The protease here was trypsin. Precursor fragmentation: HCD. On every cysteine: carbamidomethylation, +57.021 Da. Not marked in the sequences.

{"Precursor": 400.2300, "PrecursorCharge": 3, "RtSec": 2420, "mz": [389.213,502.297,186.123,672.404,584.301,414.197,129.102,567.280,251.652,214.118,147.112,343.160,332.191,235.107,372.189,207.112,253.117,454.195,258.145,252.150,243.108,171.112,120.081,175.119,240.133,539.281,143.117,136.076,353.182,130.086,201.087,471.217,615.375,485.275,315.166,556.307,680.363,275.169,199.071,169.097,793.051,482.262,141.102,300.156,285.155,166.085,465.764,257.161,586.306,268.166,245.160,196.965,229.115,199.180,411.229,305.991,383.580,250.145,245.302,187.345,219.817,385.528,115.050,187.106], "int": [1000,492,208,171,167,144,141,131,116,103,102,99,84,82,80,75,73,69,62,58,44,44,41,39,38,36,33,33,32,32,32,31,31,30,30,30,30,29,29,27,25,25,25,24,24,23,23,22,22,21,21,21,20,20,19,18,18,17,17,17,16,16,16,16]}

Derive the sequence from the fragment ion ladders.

Precursor neutral mass is 1197.668 Da (m/z 400.2300, charge state 3+).

y series, C-terminal end first, starting from the mass of water plus a proton (19.018):
y1 147.112: +128.094 = K
y2 275.169: +128.057 = Q
y3 332.191: +57.022 = G
y4 389.213: +57.022 = G
y5 502.297: +113.084 = L/I
y6 615.375: +113.078 = L/I
y7 672.404: +57.029 = G
From the last y ion up to MH+: 526.27 = residues left unassigned

In the b series, reading runs from the N-terminus and begins at a proton (1.007):
b2 214.118: +213.111 = maybe G + R, or N + V; order not shown
b3 343.160: +129.042 = E
b4 414.197: +71.037 = A
b6 584.301: +170.104 = maybe A + V, or G + L/I; order not shown

Across the two ladders, b 414.197 to the complement of y 672.404: 113.08 = L/I

That gives [gap 213.111]EALGLLGGQK; these steps do not settle the rest. I and L are not distinguished.

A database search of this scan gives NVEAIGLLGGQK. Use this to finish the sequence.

The gap of 213.111 is NV, calculated 213.111.
The peptide's calculated mass is 1197.672 Da.

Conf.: 99%
Explained peaks:
  115.05 GG internal
  129.10 y1-H2O
  130.09 y1-NH3
  143.12 IG-CO internal
  147.11 y1
  171.11 IG internal
  186.12 a2
  201.09 EA internal
  214.12 b2
  243.11 GGQ internal
  251.65 y5²⁺
  257.16 y2-H2O
  258.15 y2-NH3
  275.17 y2
  300.16 VEA internal
  315.17 a3
  332.19 y3
  343.16 b3
  372.19 y4-NH3
  389.21 y4
  414.20 b4
  485.28 y5-NH3
  502.30 y5
  556.31 a6
  567.28 b6-NH3
  584.30 b6
  615.38 y6
  672.40 y7
  680.36 b7-NH3